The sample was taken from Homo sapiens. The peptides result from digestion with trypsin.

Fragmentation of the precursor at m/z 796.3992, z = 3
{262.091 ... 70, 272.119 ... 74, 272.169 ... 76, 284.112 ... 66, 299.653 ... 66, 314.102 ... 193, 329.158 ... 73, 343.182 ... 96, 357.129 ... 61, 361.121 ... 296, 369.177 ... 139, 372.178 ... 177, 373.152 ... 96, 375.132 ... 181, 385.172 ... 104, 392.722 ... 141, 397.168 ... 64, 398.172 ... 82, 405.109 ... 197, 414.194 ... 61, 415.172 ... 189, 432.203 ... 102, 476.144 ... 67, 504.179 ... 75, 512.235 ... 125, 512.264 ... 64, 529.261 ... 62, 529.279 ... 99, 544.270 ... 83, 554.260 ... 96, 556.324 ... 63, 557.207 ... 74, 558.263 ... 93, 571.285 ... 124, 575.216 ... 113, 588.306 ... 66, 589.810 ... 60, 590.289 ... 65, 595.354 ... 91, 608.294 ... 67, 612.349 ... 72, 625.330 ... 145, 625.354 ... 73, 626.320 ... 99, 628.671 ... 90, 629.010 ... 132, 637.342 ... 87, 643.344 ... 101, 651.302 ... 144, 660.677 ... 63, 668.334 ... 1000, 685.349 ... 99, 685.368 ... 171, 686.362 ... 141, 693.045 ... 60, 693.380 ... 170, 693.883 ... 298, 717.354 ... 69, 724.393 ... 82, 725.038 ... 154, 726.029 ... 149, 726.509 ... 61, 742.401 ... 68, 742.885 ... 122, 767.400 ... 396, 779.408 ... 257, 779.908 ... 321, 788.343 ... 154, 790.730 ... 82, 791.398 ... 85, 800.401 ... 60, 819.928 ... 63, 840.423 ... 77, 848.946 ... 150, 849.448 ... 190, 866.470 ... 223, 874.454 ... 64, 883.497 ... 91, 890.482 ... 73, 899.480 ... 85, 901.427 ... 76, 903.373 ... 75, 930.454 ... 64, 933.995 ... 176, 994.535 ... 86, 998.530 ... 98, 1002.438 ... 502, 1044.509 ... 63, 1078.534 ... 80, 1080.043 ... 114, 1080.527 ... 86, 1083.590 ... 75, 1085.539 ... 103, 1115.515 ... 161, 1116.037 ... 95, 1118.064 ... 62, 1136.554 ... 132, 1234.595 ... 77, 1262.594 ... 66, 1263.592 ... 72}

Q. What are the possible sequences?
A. VDC[+57.0215]EAVRGDIFNQVVPRC[+57.0215]PR - 99%

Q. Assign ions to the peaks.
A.
* 272.169 = y2
* 329.158 = int(RGD)
* 343.182 = y5^2
* 357.129 = b3-18
* 361.121 = int(C[+57.0215]EA)
* 375.132 = b3
* 392.722 = y6^2
* 405.109 = int(DC[+57.0215]E)
* 414.194 = y3-18
* 415.172 = y3-17
* 432.203 = y3
* 476.144 = int(DC[+57.0215]EA)
* 504.179 = b4
* 557.207 = b5-18
* 558.263 = b10^2
* 571.285 = y4-17
* 575.216 = b5
* 588.306 = y4
* 668.334 = y5-17
* 685.349 = y5
* 693.380 = y11^2
* 725.038 = y18^3
* 767.400 = y6-17
* 779.408 = y13^2
* 779.908 = y13^2 iso1
* 790.730 = parent-17^3
* 848.946 = y14-17^2
* 849.448 = y14-17^2 iso1
* 866.470 = y7-17
* 883.497 = y7
* 933.995 = y16-17^2
* 994.535 = y8-17
* 998.530 = y17-17^2
* 1002.438 = b9
* 1078.534 = y18-17^2
* 1115.515 = b10
* 1234.595 = a11
* 1262.594 = b11
* 1263.592 = b11 iso1